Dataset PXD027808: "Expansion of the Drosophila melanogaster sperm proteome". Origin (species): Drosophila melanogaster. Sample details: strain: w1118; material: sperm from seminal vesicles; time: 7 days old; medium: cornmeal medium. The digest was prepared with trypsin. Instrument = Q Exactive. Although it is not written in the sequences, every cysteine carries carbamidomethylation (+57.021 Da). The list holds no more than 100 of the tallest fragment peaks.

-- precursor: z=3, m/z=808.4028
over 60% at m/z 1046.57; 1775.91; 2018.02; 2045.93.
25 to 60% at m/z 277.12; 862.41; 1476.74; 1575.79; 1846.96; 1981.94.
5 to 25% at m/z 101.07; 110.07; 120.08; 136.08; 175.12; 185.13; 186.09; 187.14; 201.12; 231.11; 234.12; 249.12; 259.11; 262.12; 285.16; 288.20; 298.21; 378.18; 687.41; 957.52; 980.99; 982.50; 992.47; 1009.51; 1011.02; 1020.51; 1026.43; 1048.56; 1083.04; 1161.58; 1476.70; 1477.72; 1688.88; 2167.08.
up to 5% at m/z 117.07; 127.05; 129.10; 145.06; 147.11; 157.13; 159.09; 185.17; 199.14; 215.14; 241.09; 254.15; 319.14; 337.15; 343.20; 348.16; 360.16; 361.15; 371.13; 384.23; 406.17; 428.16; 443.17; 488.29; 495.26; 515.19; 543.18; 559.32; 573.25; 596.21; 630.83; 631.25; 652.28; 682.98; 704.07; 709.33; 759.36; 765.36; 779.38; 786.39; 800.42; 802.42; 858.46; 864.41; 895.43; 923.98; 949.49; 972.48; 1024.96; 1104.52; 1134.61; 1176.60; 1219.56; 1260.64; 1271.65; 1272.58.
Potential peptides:
1. GSNFGNASLVTDVDPFDKAAELR 99%
Molecular formula: C105H163N29O37
Calculated monoisotopic mass: 2422.1765 Da
Mass error: +4.2 ppm
Bond coverage: 17 of 22
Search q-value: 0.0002
Protein's organism: Drosophila melanogaster
Order not fixed by the main ion series: G1-S2, T11-D12, P15-D17, A20-E21
Ions assigned: {"y9": 1046.57, "y16": 1775.91, "y19": 2018.02, "y14": 1575.79, "y17": 1846.96, "y13": 1476.74, "y15": 1688.88, "y10": 1161.58, "b3": 259.11, "imm F": 120.08, "y2": 288.20, "y19++": 1009.51, "y18++": 980.99, "a4": 378.18, "y20++": 1083.04, "int(NA)": 186.09, "a3": 231.11, "y1": 175.12, "int(NF-CO)": 234.12, "y6": 687.41, "int(SL)": 201.12, "int(NF)": 262.12, "y11": 1260.64, "b3-H2O": 241.09, "y11++": 630.83, "b4": 406.17, "b7-NH3": 631.25, "y5": 559.32, "b2": 145.06, "y18-NH3++": 972.48, "b2-H2O": 127.05, "y4": 488.29, "a2": 117.07, "y17++": 923.98}